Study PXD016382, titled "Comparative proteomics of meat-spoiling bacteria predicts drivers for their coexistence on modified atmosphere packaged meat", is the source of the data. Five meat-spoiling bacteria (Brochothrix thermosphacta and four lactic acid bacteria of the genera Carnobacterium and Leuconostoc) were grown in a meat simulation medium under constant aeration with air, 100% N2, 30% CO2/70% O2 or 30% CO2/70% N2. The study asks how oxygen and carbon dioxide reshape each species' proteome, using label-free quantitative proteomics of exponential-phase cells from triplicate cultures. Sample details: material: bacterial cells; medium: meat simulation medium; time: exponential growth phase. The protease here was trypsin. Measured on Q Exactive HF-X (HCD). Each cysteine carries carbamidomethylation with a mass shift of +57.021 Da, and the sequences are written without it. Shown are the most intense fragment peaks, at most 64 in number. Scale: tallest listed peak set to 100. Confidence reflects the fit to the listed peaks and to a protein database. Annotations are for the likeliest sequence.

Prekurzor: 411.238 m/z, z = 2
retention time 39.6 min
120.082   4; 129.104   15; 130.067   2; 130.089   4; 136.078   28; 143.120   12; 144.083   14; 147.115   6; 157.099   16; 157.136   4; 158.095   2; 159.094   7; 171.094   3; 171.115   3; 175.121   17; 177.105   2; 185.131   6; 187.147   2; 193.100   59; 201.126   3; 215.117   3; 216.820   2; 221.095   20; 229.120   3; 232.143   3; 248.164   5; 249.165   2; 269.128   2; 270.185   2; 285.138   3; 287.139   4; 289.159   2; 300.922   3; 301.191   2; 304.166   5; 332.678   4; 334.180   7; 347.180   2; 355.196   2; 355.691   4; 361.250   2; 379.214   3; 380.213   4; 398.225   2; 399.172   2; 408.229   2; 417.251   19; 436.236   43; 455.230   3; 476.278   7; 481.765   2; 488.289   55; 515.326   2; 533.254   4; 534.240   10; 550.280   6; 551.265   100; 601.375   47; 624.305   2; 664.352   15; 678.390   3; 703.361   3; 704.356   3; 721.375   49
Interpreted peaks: 175.121 -> y1 +R, 304.166 -> y2 +E, 417.251 -> y3 +I, 488.289 -> y4 +A, 601.375 -> y5 +L, 301.191 -> y5^2, 221.095 -> b2 +GY, 334.180 -> b3 +L, 158.095 -> y1-17, 287.139 -> y2-17, 193.100 -> a2, 136.078 -> imm Y
Peptide candidates:
#1 GYLAIER (confidence 0.90)
Modifications: none | Molecular formula: C37H60N10O11 | Monoisotopic mass: 820.4443 Da | Order not shown by the fragments: G1-Y2